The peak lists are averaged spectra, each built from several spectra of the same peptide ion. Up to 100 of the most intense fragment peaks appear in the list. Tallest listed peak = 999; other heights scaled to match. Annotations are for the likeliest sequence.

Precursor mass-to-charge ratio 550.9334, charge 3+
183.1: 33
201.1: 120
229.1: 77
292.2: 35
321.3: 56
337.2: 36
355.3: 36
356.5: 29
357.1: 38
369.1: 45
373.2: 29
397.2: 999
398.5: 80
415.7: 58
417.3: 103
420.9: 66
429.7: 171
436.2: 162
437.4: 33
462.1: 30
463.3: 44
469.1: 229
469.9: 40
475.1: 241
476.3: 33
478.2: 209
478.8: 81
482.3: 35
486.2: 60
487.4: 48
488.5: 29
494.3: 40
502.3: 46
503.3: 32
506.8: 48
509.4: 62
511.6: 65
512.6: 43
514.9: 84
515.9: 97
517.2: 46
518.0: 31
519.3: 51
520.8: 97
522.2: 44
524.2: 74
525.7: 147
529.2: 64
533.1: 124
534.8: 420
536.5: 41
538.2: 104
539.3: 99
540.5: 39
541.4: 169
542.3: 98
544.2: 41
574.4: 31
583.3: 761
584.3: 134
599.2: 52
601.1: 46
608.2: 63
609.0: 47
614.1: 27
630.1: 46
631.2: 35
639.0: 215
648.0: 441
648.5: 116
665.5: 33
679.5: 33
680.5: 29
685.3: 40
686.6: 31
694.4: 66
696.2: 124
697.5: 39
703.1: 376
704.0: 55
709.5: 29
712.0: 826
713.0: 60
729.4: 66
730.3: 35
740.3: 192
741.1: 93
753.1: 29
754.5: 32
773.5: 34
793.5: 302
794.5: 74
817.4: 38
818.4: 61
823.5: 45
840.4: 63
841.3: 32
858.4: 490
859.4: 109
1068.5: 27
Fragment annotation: 436.2 -> y4, 583.3 -> y5 +F, 793.5 -> y7 +PL, 397.2 -> y7^2, 648.0 -> y11^2, 712.0 -> y12^2 +Q, 475.1 -> y12^3, 229.1 -> b2 +DL, 357.1 -> b3 +Q, 486.2 -> b4 +E, 729.4 -> b6 +DK, 858.4 -> b7 +E, 429.7 -> b7^2, 478.2 -> b8^2 +P, 1068.5 -> b9 +L, 534.8 -> b9^2, 639.0 -> y11-18^2, 840.4 -> b7-18, 201.1 -> a2, 525.7 -> y9^2 or b9-18^2, 437.4 -> y4 iso1, 584.3 -> y5 iso1, 730.3 -> b6 iso1, 794.5 -> y7 iso1, 841.3 -> b7-18 iso1, 859.4 -> b7 iso1
Suggested sequence: DLQEDKEPLFDSSK, 99%
Theoretical neutral mass: 1649.7784 Da
Matched intensity: 57%
From protein: Probable argininosuccinate lyase (argx, P50514)
Protein's organism: Schizosaccharomyces pombe
Residues whose order the peaks leave open: D1-L2, D5-K6, D11-K14

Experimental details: Source organism: Schizosaccharomyces pombe. Note that fragmentation was by CID. Fragment tolerance: 0.5 m/z.